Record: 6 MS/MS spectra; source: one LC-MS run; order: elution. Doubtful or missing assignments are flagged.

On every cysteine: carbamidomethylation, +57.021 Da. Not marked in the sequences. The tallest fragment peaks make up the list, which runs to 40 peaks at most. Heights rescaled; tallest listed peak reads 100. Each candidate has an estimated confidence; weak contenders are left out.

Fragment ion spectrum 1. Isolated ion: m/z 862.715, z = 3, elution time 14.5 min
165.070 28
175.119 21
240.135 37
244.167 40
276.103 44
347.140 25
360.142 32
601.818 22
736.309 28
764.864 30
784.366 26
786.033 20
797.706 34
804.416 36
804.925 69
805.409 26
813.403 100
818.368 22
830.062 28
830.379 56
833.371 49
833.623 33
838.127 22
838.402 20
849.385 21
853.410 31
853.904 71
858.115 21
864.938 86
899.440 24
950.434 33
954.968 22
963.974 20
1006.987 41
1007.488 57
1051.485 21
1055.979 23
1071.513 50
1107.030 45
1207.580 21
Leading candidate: M[+15.9949]QAESQS[+79.9663]PTNVDLEDKEREQR
Certainty: 90%
Other candidates: n/a
Matched peaks:
y1	175.119
y9++	601.818
y14++	864.938
y17++	1055.979
b2	276.103
b3	347.140
y8-H2O	1071.513
y15-H3PO4++	899.440
y17-H3PO4++	1006.987
y19-H3PO4++	1107.030
precursor-H3PO4+++	830.062
y17-H3PO4++ M+1	1007.488

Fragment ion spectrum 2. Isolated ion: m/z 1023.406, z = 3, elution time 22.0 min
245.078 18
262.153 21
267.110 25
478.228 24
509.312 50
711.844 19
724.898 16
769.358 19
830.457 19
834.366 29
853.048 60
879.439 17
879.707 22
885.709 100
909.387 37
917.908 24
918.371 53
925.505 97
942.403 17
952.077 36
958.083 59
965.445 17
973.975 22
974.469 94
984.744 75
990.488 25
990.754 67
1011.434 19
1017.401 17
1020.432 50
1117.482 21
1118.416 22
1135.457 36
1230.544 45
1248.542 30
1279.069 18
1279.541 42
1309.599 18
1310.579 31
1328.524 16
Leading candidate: EDAPPEDKESES[+79.9663]EAKLDGETAS[+79.9663]DSESR
Certainty: 30%
Other candidates: EDAPPEDKES[+79.9663]ESEAKLDGETAS[+79.9663]DSESR - 20%; EDAPPEDKESES[+79.9663]EAKLDGET[+79.9663]ASDSESR - 20%; EDAPPEDKES[+79.9663]ESEAKLDGET[+79.9663]ASDSESR - 15%
The fragments leave the site open.
Matched peaks (best match):
y2	262.153
y4	478.228
y10	1118.416
y23++	1328.524
y24+++	918.371
b2	245.078
b9	1011.434
y8-H3PO4	834.366
y10-H3PO4	1020.432
y11-H3PO4	1135.457
y12-H3PO4	1248.542
y23-H3PO4++	1279.541
b16-H2O++	909.387
precursor-H3PO4+++	990.754
precursor-H2O+++	1017.401

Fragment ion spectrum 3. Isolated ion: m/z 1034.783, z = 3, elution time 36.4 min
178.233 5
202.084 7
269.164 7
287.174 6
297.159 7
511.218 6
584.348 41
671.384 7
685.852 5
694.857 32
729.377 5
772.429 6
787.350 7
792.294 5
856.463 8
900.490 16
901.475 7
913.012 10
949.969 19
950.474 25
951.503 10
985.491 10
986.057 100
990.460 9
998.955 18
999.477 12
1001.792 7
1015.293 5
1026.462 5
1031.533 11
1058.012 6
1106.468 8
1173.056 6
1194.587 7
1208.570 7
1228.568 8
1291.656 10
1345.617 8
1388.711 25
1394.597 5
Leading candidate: GGSLGCQTETDPDTQS[+79.9663]PPYMGATSPPKDK
Certainty: 85%
Other candidates: n/a
Matched peaks:
y5	584.348
y6	671.384
y7	772.429
y9	900.490
y10	1031.533
y11	1194.587
y12	1291.656
y13	1388.711
y13++	694.857
y18++	998.955
y25++	1394.597
b3	202.084
b11	1106.468
y13-H2O++	685.852
y14-H3PO4++	729.377
y18-H3PO4++	949.969
y20-H3PO4++	1058.012
y22-H3PO4++	1173.056
y25-H3PO4++	1345.617
b4-H2O	297.159
y18-H3PO4++ M+1	950.474

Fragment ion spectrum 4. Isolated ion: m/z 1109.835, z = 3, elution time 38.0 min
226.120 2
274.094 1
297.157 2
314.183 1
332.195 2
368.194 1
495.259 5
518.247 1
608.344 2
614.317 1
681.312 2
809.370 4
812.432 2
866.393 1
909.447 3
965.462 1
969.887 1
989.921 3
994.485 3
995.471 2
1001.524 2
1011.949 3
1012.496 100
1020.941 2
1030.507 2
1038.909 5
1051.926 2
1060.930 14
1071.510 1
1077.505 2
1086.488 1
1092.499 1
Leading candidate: APQASICSDVDGFPTSQATS[+79.9663]PEPGKKDEEAK
Certainty: 40%
Other candidates: APQASICSDVDGFPTS[+79.9663]QATSPEPGKKDEEAK - 10%
The fragments leave the site open.
Matched peaks (best match):
y9	1001.524
y11++	614.317
y20++	1092.499
b3	297.157
b4	368.194

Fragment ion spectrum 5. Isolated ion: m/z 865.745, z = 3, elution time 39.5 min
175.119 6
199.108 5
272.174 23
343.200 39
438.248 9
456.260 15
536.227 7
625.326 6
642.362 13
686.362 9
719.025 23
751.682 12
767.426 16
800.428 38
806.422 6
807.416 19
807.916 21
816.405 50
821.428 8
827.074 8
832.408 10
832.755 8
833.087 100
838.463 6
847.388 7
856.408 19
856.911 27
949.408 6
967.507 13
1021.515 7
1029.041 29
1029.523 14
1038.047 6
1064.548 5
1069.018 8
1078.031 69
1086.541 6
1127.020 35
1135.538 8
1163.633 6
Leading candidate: KVDPPTTVEPVSLGKADS[+79.9663]AS[+79.9663]PSPR
Certainty: 35%
Other candidates: KVDPPTTVEPVSLGKADSAS[+79.9663]PS[+79.9663]PR - 25%; KVDPPTTVEPVSLGKADS[+79.9663]ASPS[+79.9663]PR - 15%; KVDPPTTVEPVS[+79.9663]LGKADSAS[+79.9663]PSPR - 5%
The fragments leave the site open.
Matched peaks (best match):
y1	175.119
y2	272.174
y4	456.260
y21++	1127.020
y21+++	751.682
b3	343.200
b8	838.463
b9	967.507
b10	1064.548
b11	1163.633
y4-H2O	438.248
y21-H3PO4++	1078.031
y22-H3PO4++	1135.538
b8-NH3	821.428
b20-H3PO4++	1021.515
precursor-H3PO4+++	833.087
internal PT	199.108

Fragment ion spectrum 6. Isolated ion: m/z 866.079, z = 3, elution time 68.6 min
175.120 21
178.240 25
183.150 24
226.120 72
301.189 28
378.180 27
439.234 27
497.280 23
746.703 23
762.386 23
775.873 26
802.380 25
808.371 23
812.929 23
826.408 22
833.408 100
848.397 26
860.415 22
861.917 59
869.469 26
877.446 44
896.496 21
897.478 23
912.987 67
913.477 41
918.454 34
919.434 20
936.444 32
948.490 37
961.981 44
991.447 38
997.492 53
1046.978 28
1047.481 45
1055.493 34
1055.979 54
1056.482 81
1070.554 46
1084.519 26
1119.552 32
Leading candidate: DENPFASLTATSQPIATAARS[+79.9663]PDR
Certainty: 65%
Other candidates: DENPFASLTATS[+79.9663]QPIATAARSPDR - 10%; DENPFASLTATSQPIAT[+79.9663]AARSPDR - 10%
The fragments leave the site open.
Matched peaks (best match):
y1	175.120
y14++	775.873
y16++	861.917
y17++	918.454
y18++	961.981
y19++	997.492
y21++	1119.552
y21+++	746.703
y15-H2O++	802.380
y16-H3PO4++	812.929
y17-H3PO4++	869.469
y18-H3PO4++	912.987
internal QP	226.120

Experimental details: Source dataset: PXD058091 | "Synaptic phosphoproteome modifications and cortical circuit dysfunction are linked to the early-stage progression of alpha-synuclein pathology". The specimen is from Mus musculus. Cortex homogenized in ammonium bicarbonate with inhibitors, acetone precipitated, reduced/alkylated (iodoethanol), barocycler trypsin digestion, C18 desalting, PolyMAC phosphopeptide enrichment; nanoLC C18 160-min gradient, Orbitrap Fusion Lumos DDA HCD. Sample conditions: strain: C57; material: sensorimotor cortex homogenate; treatment: alpha-synuclein preformed fibrils; time: 3 months post-injection; extract: phosphopeptide enrichment (PolyMAC). Proteolysis: trypsin. Fragmentation: HCD; instrument: Orbitrap Fusion Lumos.